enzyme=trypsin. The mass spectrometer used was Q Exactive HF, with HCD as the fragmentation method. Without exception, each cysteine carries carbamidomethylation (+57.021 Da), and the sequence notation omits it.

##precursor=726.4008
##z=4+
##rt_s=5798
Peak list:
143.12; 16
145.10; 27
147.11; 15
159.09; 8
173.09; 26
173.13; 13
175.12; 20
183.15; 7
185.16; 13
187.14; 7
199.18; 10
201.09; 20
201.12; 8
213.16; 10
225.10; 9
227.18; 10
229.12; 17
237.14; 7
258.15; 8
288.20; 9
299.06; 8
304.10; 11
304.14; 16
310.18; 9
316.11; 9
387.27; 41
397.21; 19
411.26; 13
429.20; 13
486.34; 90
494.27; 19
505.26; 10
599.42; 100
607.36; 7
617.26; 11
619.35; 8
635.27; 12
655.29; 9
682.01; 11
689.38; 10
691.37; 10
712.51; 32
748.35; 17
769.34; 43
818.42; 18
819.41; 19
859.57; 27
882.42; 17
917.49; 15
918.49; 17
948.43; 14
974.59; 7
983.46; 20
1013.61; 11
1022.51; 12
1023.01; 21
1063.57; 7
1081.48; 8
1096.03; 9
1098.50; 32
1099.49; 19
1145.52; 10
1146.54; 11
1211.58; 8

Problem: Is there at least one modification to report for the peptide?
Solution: No, nothing to report.

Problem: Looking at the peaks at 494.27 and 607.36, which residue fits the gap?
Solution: The spacing of 113.09 matches leucine or isoleucine (L/I), whose residue mass is 113.08.

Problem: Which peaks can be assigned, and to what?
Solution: 175.12 -> y(1) +R; 288.20 -> y(2) +L; 387.27 -> y(3) +V; 486.34 -> y(4) +V; 599.42 -> y(5) +L; 712.51 -> y(6) +L; 859.57 -> y(7) +F; 974.59 -> y(8) +D; 258.15 -> b(3) +GIS; 494.27 -> b(5) +HV; 607.36 -> b(6) +I; 1063.57 -> b(10); 1022.51 -> b(18)²⁺; 682.01 -> b(18)³⁺; 1096.03 -> b(19)²⁺ +F; 143.12 -> a(2); 1023.01 -> b(18)²⁺ M+1

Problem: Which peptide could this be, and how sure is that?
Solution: GISHVIVDEIHERDINTDFLLVVLR
Probability correct: 99%

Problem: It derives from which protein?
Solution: ATP-dependent RNA helicase A (DHX9, Q28141), residues 501 to 525.

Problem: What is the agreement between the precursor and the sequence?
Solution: Calculation gives m/z 726.4001, hence an error of +1.0 ppm.